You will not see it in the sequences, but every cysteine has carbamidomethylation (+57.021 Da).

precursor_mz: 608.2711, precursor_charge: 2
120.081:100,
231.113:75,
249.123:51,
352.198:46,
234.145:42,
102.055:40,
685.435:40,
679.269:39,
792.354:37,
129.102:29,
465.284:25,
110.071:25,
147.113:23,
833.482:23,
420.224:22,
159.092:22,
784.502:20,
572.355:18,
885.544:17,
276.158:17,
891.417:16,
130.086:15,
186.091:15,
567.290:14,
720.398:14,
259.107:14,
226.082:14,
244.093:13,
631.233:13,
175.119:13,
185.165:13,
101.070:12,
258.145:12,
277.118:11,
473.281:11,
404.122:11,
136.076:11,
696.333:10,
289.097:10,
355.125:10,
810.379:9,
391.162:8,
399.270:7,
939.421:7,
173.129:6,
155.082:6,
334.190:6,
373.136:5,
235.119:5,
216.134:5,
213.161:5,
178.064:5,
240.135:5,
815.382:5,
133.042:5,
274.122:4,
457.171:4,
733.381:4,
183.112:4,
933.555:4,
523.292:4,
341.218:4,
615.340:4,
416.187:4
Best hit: EFENEFWSK, high
PTMs: none
Elemental formula: C57H74N12O18
Mass error: +2.7 ppm
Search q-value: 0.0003
Observed mass: 1214.528 Da
Assigned peaks:
147.113 y1
234.145 y2
420.224 y3
567.290 y4
696.333 y5
810.379 y6
939.421 y7
277.118 b2
129.102 y1-H2O
130.086 y1-NH3
216.134 y2-H2O
259.107 b2-H2O
631.233 b5-H2O
102.055 a1
249.123 a2
226.082 int. EN-H2O
244.093 int. EN
355.125 int. ENE-H2O
373.136 int. ENE
391.162 int. FEN
120.081 imm(F)
159.092 imm(W)
Probably co-isolated: LTHIPTGLVVICQDEK/3 at m/z 608.33, with b3 352.198, b4 465.284, y5 679.269, y6 792.354, b8 833.482

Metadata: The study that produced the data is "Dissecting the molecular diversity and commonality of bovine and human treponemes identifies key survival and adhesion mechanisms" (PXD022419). The sample was digested using trypsin. Source instrument: Q Exactive.